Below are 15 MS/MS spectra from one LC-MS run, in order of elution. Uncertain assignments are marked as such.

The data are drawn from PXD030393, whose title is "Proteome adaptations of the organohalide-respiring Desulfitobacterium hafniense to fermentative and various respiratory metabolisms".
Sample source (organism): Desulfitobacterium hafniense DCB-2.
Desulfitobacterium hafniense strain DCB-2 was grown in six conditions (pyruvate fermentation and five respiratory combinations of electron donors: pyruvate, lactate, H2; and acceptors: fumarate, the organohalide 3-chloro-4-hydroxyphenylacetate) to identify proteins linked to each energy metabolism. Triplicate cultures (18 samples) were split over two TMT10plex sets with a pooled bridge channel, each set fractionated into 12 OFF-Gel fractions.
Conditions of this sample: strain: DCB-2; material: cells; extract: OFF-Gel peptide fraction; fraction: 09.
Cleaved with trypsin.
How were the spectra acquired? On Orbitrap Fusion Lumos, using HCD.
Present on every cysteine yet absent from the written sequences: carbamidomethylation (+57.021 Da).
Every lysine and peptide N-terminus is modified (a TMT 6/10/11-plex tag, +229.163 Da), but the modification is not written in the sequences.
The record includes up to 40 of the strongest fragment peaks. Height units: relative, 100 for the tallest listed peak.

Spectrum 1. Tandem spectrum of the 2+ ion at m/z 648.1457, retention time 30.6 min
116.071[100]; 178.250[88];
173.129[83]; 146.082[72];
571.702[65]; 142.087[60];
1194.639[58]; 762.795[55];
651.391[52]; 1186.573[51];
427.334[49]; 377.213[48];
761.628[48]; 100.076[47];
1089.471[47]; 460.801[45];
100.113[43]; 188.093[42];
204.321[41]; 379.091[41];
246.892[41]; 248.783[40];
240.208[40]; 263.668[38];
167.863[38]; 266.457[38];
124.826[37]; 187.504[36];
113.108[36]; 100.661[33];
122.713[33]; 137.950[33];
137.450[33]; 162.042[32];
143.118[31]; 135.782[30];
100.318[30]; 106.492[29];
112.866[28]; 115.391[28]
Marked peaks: none
ID: unidentified

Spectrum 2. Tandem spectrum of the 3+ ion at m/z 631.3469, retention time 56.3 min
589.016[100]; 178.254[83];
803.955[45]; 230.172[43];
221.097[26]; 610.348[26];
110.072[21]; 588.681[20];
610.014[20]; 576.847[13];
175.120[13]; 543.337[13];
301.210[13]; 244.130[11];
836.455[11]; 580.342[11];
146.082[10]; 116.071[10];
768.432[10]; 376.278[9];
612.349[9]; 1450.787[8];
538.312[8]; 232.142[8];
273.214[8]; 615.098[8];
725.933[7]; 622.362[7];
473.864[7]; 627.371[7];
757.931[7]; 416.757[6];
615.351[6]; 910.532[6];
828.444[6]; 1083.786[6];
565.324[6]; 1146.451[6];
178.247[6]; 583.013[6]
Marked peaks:
m/z 110.072: H immonium
m/z 175.120: y1
m/z 230.172: tag ion
m/z 232.142: y2
m/z 273.214: a1
m/z 301.210: b1
m/z 543.337: b3
m/z 576.847: b6^2
m/z 610.014: precursor-CH4SO^3
m/z 610.348: precursor-CH4SO^3 iso1
m/z 627.371: b7^2
ID: ALEHKDTLM(+15.99)M(+15.99)GR, probability 80%

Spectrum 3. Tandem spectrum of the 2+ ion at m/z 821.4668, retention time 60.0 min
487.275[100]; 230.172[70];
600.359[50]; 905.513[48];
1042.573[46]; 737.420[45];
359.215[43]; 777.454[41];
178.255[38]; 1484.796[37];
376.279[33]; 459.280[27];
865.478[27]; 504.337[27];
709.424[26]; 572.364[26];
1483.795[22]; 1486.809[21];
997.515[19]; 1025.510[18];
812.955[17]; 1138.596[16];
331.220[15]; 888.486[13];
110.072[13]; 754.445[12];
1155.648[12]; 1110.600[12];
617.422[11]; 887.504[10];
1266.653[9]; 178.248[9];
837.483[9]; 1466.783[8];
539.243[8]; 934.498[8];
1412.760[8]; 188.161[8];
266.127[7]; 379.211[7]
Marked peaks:
m/z 110.072: H immonium
m/z 230.172: tag ion
m/z 266.127: HQ internal
m/z 331.220: a1
m/z 359.215: b1
m/z 376.279: y1
m/z 379.211: QLH internal
m/z 459.280: a2
m/z 487.275: b2
m/z 504.337: y2
m/z 539.243: LHQC internal
m/z 572.364: a3
m/z 600.359: b3
m/z 617.422: y3
m/z 709.424: a4
m/z 737.420: b4
m/z 777.454: y4
m/z 812.955: precursor-NH3^2
m/z 837.483: a5
m/z 865.478: b5
m/z 888.486: y5-NH3
m/z 905.513: y5
m/z 997.515: a6
m/z 1025.510: b6
m/z 1042.573: y6
m/z 1110.600: a7
m/z 1138.596: b7
m/z 1155.648: y7
m/z 1266.653: b8
ID: EQLHQCLQK, probability 99%

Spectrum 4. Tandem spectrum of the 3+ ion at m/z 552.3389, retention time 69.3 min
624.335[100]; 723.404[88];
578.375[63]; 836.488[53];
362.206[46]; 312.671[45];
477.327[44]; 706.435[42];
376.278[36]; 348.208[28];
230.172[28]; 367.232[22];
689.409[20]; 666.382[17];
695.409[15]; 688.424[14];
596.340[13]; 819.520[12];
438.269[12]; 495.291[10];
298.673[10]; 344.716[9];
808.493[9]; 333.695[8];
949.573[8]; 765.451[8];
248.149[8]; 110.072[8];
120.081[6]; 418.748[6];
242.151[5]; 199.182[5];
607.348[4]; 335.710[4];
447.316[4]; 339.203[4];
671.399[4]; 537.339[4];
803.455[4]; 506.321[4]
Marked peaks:
m/z 110.072: H immonium
m/z 230.172: tag ion
m/z 242.151: IQ internal
m/z 248.149: b3^2
m/z 312.671: b4^2
m/z 344.716: y4-H2O^2
m/z 362.206: b5^2
m/z 367.232: b1
m/z 376.278: y1
m/z 418.748: b6^2
m/z 438.269: b2
m/z 477.327: y2
m/z 495.291: b3
m/z 578.375: y3
m/z 596.340: a4
m/z 624.335: b4
m/z 688.424: y4-H2O
m/z 689.409: y4-NH3
m/z 695.409: a5
m/z 706.435: y4
m/z 723.404: b5
m/z 808.493: a6
m/z 819.520: y5
m/z 836.488: b6
m/z 949.573: b7
ID: HAGEVLIQTTK, probability 99%

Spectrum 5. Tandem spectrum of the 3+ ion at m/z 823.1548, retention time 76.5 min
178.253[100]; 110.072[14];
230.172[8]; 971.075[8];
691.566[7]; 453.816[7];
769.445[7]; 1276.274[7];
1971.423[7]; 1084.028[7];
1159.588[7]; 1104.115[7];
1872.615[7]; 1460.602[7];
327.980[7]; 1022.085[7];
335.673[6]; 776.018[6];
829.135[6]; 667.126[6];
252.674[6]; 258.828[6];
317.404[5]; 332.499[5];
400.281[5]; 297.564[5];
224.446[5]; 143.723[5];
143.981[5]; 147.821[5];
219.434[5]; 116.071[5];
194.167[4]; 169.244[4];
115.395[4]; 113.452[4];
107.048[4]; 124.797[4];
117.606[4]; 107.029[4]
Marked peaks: none
ID: no peptide assigned

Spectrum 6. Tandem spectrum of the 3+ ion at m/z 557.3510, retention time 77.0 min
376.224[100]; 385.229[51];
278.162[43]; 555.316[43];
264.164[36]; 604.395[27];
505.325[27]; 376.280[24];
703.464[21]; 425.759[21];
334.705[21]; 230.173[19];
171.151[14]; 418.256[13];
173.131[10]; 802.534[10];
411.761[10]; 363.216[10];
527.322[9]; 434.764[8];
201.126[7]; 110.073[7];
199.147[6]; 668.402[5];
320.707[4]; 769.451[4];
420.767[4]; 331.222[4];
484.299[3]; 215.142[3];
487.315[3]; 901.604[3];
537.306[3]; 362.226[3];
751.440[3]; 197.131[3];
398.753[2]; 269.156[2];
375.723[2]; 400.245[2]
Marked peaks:
m/z 110.073: H immonium
m/z 171.151: VV-CO internal
m/z 173.131: TV-CO internal
m/z 197.131: IT-H2O internal
m/z 199.147: VV internal
m/z 201.126: TV internal
m/z 215.142: IT internal
m/z 230.173: tag ion
m/z 269.156: b3-H2O^2
m/z 278.162: b3^2
m/z 331.222: b1
m/z 334.705: b4^2
m/z 376.224: b5-H2O^2
m/z 376.280: y1
m/z 385.229: b5^2
m/z 400.245: b2-H2O
m/z 418.256: b2
m/z 425.759: b6-H2O^2
m/z 434.764: b6^2
m/z 484.299: b7^2
m/z 487.315: y2-H2O
m/z 505.325: y2
m/z 527.322: a3
m/z 537.306: b3-H2O
m/z 555.316: b3
m/z 604.395: y3
m/z 668.402: b4
m/z 703.464: y4
m/z 751.440: b5-H2O
m/z 769.451: b5
m/z 802.534: y5
m/z 901.604: y6
ID: TSHITVVVVEK, probability 99%

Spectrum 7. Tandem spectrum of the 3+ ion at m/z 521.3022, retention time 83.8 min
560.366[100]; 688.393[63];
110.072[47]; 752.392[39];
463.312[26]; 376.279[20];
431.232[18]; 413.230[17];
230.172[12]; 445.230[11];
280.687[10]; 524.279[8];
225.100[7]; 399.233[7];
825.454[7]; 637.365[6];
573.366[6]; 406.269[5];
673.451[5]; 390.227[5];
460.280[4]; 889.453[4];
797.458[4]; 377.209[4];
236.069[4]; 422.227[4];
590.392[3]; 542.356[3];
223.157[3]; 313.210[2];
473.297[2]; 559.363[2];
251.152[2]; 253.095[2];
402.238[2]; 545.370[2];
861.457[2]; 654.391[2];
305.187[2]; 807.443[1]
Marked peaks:
m/z 110.072: H immonium
m/z 223.157: y2-H2O^2
m/z 225.100: DH-CO internal
m/z 230.172: tag ion
m/z 251.152: HL internal
m/z 253.095: DH internal
m/z 280.687: y3^2
m/z 376.279: y1
m/z 377.209: b1
m/z 445.230: b5^2
m/z 460.280: b2-CH4SO
m/z 463.312: y2
m/z 524.279: b2
m/z 542.356: y3-H2O
m/z 560.366: y3
m/z 573.366: b3-CH4SO
m/z 637.365: b3
m/z 673.451: y4
m/z 688.393: b4-CH4SO
m/z 752.392: b4
m/z 825.454: b5-CH4SO
m/z 861.457: a5
m/z 889.453: b5
ID: M(+15.99)FLDHLPSK, probability 99%

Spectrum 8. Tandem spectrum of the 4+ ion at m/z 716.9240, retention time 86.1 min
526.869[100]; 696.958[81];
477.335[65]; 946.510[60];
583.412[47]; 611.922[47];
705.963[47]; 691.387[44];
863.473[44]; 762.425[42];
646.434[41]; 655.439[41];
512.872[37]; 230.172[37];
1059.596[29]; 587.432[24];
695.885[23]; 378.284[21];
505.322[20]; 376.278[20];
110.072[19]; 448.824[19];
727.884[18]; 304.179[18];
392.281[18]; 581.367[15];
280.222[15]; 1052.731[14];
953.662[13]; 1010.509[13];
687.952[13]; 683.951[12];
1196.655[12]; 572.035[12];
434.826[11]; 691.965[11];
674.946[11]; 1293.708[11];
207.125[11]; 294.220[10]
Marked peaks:
m/z 110.072: H immonium
m/z 230.172: tag ion
m/z 294.220: b1^2
m/z 376.278: y1
m/z 392.281: b3^2
m/z 448.824: b4^2
m/z 477.335: b5^2
m/z 505.322: y2
m/z 526.869: b6^2
m/z 581.367: b13^3
m/z 583.412: b7^2
m/z 587.432: b1
m/z 611.922: b8^2
m/z 646.434: b9-H2O^2
m/z 655.439: b9^2
m/z 691.387: y4
m/z 695.885: y11-CH4SO^2
m/z 696.958: b10-H2O^2
m/z 705.963: b10^2
m/z 727.884: y11^2
m/z 762.425: y5
m/z 863.473: y6
m/z 946.510: y7-CH4SO
m/z 953.662: b5
m/z 1010.509: y7
m/z 1052.731: b6
m/z 1059.596: y8-CH4SO
m/z 1196.655: y9-CH4SO
m/z 1293.708: y10-CH4SO
ID: KPVLGVIGSTPPHLM(+15.99)TAGEEK, probability 99%

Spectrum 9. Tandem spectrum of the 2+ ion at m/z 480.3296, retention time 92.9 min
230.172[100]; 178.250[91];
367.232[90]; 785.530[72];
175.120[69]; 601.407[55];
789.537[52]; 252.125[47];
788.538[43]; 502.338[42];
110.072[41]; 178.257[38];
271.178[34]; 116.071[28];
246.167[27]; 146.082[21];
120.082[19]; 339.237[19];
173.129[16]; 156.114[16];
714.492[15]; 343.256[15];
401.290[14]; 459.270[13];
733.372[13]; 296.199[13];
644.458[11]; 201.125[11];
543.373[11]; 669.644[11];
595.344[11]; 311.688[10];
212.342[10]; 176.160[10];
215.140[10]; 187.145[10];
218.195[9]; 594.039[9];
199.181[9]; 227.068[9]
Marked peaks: none
ID: unassigned

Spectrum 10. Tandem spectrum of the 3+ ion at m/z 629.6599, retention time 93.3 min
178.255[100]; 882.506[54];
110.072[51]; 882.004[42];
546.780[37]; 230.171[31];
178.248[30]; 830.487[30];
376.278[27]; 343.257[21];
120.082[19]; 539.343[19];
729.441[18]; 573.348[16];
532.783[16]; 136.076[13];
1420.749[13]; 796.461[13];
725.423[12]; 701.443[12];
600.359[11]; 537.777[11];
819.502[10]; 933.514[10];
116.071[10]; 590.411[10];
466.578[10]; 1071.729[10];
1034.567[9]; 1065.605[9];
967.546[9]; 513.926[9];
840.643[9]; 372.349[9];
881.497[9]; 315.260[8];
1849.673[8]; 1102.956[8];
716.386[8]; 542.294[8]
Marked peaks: none
ID: unknown

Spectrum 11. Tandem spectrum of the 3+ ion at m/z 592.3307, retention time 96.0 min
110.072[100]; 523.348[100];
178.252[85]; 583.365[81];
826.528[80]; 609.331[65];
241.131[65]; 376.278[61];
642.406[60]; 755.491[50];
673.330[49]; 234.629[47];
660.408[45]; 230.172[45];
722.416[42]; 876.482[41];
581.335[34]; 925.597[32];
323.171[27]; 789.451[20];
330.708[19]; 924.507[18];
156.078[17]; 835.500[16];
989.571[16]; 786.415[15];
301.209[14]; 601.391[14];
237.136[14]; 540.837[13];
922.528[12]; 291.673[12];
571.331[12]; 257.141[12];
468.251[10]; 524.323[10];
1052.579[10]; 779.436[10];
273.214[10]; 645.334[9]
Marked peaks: none
ID: unassigned

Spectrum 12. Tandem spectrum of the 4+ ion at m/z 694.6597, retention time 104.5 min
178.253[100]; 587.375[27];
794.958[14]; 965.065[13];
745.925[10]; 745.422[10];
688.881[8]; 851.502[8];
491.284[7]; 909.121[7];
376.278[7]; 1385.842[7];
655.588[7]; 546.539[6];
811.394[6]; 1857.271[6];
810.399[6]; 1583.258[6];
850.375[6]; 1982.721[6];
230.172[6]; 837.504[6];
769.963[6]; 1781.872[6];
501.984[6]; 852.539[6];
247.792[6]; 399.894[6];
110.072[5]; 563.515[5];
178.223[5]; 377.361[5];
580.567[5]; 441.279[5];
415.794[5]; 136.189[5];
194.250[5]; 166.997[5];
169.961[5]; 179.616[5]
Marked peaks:
m/z 110.072: H immonium
m/z 230.172: tag ion
m/z 376.278: y1
m/z 587.375: y3
m/z 688.881: b10^2
m/z 745.422: b11^2
m/z 745.925: b11^2 iso1
m/z 794.958: b12^2
m/z 810.399: b5
m/z 851.502: b13^2
m/z 965.065: b15^2
ID: AEHQDIRPLSIVILNLM(+15.99)PNK, probability 90%

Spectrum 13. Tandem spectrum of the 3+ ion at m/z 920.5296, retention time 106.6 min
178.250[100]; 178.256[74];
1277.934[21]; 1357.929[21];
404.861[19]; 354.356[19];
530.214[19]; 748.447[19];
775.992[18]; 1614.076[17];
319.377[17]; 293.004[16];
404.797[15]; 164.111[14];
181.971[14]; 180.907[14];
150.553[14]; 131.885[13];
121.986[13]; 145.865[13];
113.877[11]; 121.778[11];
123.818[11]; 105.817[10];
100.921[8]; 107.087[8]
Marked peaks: none
ID: no reliable match

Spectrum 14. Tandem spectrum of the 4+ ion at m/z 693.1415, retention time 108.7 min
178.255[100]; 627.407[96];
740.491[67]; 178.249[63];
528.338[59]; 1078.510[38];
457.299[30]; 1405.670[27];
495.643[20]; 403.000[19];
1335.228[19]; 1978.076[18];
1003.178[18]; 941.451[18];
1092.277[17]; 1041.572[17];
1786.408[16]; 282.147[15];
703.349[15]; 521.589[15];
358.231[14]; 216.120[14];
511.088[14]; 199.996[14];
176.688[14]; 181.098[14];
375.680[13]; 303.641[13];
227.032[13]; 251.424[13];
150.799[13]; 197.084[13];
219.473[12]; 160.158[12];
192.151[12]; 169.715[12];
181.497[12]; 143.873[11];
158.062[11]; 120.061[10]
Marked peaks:
m/z 358.231: b1
m/z 457.299: b2
m/z 528.338: b3
m/z 627.407: b4
m/z 740.491: b5
m/z 941.451: y7
m/z 1078.510: y8
m/z 1405.670: y11
ID: QVAVLVPTTILAQQHFNTFQER, probability 90%

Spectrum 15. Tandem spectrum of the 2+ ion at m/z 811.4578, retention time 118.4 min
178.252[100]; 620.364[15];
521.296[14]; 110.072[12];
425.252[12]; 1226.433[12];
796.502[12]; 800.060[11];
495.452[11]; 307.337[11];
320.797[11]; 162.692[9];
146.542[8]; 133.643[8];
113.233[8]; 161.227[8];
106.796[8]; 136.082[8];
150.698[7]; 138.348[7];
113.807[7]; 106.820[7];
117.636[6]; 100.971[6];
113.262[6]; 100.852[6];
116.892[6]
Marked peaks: none
ID: no peptide assigned